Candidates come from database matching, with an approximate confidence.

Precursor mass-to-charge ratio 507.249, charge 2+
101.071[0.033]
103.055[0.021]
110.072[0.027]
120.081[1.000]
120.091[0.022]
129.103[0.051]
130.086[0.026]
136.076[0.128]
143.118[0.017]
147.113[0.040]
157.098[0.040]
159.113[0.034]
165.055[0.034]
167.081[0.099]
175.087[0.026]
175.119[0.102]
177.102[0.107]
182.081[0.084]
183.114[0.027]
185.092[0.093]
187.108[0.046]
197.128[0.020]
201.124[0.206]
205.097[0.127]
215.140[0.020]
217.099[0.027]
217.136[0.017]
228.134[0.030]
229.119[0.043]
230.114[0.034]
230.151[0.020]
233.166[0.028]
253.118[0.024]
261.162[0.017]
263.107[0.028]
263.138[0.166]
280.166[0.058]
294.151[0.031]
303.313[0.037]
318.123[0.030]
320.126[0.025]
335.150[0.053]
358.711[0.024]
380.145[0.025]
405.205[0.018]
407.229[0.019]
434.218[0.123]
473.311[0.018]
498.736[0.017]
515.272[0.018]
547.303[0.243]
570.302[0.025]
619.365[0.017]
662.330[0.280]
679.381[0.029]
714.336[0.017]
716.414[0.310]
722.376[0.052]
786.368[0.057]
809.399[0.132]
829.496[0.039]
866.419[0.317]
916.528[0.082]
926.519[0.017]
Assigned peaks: y1 +R (175.119) | y2 +C[+57.0215] (335.150) | y3 +V (434.218) | y4 +L (547.303) | y5 +D (662.330) | y6 +F (809.399) | y6++ (405.205) | y7 +G (866.419) | b2 +FG (205.097) | y2-NH3 (318.123) | a2 (177.102) | precursor-NH3++ (498.736) | internal DL-CO (201.124) | internal DL (229.119) | internal GFD (320.126) | Imm-F (120.081)
Plausible peptides:
1) FGFDLVC[+57.0215]R	0.99
Modified residues: carbamidomethylation on C7; Elemental formula: C46H68N12O12S; Calculated monoisotopic mass: 1012.4800 Da; Neutral mass: 1012.483 Da; Order taken from the database: none

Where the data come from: enzyme=trypsin. Fragmentation was done with HCD.